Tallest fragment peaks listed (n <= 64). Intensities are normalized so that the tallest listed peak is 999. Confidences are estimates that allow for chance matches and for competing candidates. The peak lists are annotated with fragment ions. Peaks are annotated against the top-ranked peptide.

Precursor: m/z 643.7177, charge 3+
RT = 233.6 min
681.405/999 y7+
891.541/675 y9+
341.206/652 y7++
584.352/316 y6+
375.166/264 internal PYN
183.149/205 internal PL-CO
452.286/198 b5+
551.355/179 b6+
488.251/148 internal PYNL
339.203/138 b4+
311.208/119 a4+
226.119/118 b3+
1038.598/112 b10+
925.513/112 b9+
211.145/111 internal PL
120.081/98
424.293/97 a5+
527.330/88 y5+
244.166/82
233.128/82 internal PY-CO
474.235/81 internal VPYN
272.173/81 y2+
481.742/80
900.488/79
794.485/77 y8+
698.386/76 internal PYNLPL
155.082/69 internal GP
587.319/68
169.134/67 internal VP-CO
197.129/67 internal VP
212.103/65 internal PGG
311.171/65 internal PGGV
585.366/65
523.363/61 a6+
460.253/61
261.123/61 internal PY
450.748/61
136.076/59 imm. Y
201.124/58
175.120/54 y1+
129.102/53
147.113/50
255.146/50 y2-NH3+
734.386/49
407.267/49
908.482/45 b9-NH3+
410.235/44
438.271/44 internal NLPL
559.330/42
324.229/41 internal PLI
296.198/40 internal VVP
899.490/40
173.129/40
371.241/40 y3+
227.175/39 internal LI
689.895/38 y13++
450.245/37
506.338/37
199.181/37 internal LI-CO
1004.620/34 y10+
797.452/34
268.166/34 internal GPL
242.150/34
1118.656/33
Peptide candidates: {"AGPLIVPYNLPLPGGVVPR": 0.99}
Formula: C92H149N23O22
Precursor mass error: +3.4 ppm
Explained intensity: 83%
Bonds covered: 13 of 18
Source protein: Galectin-3 (LGALS3, P17931)
Protein positions: 111-129
Observed mass: 1928.131 Da

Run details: Biological source: Homo sapiens. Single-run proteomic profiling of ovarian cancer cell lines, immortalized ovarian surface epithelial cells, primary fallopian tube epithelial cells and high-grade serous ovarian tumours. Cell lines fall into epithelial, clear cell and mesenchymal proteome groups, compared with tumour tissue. Conditions of this sample: material: cell line; strain: OVISE. The fragmentation method was HCD.